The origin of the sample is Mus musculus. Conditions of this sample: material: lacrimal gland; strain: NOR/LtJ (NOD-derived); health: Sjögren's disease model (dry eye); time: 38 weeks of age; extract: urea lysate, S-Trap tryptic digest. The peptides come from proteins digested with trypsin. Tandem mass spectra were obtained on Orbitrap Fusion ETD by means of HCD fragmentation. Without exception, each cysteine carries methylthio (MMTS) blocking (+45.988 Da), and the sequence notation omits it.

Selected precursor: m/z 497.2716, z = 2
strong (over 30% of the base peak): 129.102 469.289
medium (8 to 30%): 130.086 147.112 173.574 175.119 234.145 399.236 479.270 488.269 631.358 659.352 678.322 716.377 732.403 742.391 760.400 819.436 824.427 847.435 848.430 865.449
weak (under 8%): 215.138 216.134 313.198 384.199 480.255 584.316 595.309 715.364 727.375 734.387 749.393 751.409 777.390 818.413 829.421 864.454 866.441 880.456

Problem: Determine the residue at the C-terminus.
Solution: It is lysine (K).

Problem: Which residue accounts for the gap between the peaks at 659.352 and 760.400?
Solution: Between the peaks lies a gap of 101.048, matching threonine (T), for which the residue mass is 101.048.

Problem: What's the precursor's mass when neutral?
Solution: The expression (m/z − 1.00728) × 2 evaluates to 992.529 Da.

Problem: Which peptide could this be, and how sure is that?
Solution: LERPYTSK
Assignment confidence: very strong, 99%

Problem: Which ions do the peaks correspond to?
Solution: 147.11 (y(1)); 234.15 (y(2)); 595.31 (y(5)); 751.41 (y(6)); 880.46 (y(7)); 399.24 (b(3)); 659.35 (b(5)); 760.40 (b(6)); 847.44 (b(7)); 129.10 (y(1)-H2O); 130.09 (y(1)-NH3); 216.13 (y(2)-H2O); 734.39 (y(6)-NH3); 742.39 (b(6)-H2O); 829.42 (b(7)-H2O); 215.14 (a(2)); 631.36 (a(5)); 732.40 (a(6)); 819.44 (a(7)); 488.27 (precursor-H2O^2+); 848.43 (b(7) iso1)

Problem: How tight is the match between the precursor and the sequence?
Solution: The computed m/z is 497.2718; the error is therefore -0.5 ppm.

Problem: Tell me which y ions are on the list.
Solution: y1, y2, y5, y6 and y7.